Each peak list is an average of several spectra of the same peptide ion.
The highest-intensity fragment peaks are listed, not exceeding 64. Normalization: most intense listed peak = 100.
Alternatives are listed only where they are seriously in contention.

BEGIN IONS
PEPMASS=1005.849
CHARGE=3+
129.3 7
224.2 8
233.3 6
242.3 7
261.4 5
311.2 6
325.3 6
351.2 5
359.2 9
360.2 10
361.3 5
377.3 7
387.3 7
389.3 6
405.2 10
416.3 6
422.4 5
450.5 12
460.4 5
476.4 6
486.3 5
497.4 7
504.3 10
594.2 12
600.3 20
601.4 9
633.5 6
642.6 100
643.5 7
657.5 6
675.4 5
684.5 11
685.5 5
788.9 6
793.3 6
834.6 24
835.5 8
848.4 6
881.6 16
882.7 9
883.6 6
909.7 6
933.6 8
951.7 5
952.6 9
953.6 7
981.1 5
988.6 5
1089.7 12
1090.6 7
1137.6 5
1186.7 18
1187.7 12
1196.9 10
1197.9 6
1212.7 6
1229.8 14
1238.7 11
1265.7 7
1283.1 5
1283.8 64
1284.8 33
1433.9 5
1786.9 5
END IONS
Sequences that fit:
1. LFQQASLQNAGAPGSYVPPGVVPHPSGPDK 0.90
Modifications: none
Monoisotopic mass: 3014.5250 Da
Share of listed intensity explained: 60%
Residues whose order the peaks leave open: L1-F2, Q4-S6, L7-A12, P13-V17, G20-V21, P23-H24, P25-S26, P28-K30
Annotation:
129.3,y1-H2O
233.3,a2
261.4,b2
359.2,y3
389.3,b3
416.3,y4
486.3,y5-NH3
594.2,y12(2+)
600.3,y6
601.4,y6 M+1
642.6,y13(2+)
657.5,b6-H2O
675.4,b6
834.6,y8
835.5,y8 M+1
933.6,y9
1089.7,y11
1090.6,y11 M+1
1186.7,y12
1187.7,y12 M+1
1212.7,b12-NH3
1229.8,b12
1265.7,y13-H2O
1283.8,y13
1284.8,y13 M+1
1786.9,y18

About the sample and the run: Sample: Zea mays. Fragmentation was done with HCD. Expect fragment mass errors of up to 0.5 m/z.